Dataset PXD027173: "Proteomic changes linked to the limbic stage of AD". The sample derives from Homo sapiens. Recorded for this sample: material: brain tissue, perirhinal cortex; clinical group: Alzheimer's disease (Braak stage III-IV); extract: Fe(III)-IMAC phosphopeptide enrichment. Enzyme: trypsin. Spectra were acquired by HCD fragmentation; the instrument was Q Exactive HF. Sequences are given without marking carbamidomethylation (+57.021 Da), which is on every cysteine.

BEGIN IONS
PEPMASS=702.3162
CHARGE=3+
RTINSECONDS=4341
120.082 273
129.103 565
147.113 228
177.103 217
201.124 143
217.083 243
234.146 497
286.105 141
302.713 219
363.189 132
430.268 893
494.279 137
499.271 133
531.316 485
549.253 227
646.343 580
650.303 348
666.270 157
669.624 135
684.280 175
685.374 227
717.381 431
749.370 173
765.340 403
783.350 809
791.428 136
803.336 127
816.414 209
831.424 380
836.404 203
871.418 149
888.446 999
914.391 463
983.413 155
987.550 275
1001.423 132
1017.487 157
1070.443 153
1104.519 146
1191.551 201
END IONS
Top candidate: KGS(ph)MISVMSSEGNADTPVSK
Certainty: secure, 99%
Could also be: none close
Chemical formula: C82H142N23O35PS2
Monoisotopic mass: 2103.9218 Da
Precursor mass error: +2.4 ppm
Bond coverage: 13 of 19
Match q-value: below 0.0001
Species: Homo sapiens
Observed mass: 2103.927 Da
Order not shown by the fragments: K1-S6, P17-V18
Assignments: [(147.113, "y(1)"), (234.146, "y(2)"), (430.268, "y(4)"), (531.316, "y(5)"), (646.343, "y(6)"), (717.381, "y(7)"), (831.424, "y(8)"), (888.446, "y(9)"), (1017.487, "y(10)"), (1104.519, "y(11)"), (1191.551, "y(12)"), (684.280, "b(6)"), (783.350, "b(7)"), (914.391, "b(8)"), (1001.423, "b(9)"), (129.103, "y(1)-H2O"), (871.418, "y(9)-NH3"), (499.271, "b(5)-H3PO4"), (666.270, "b(6)-H2O"), (685.374, "b(7)-H3PO4"), (765.340, "b(7)-H2O"), (816.414, "b(8)-H3PO4"), (983.413, "b(9)-H2O"), (1070.443, "b(10)-H2O"), (201.124, "internal-IS"), (217.083, "internal-SE")]